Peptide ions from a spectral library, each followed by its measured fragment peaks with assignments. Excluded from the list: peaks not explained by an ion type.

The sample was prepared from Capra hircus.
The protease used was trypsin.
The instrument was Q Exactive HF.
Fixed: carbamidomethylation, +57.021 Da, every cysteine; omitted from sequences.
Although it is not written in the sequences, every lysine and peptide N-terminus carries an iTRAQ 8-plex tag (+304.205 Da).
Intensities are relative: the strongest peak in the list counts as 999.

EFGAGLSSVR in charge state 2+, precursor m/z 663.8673
112.0872 160 imm(R-NH3)
158.0928 197 y1-NH3
175.1189 999 y1
257.1616 148 y2-NH3
406.2577 153 a1
434.2517 927 b1
448.2522 139 y4
553.3184 107 a2
581.3181 115 b2
618.3518 278 y6
638.3434 166 b3
689.3959 121 y7
709.3734 111 b4
746.4166 518 y8
766.3975 481 b5
893.4832 999 y9
Match probability: 0.99

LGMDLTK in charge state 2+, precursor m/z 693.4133
304.0970 126 GMD internal
390.2994 197 a1
418.2924 999 b1
451.3151 535 y1
475.3147 546 b2
552.3632 225 y2
606.3577 153 b3
665.4521 250 y3
721.3809 950 b4
806.4723 91 a5
834.4671 149 b5
935.5140 152 b6
968.5322 241 y6
Match probability: 0.99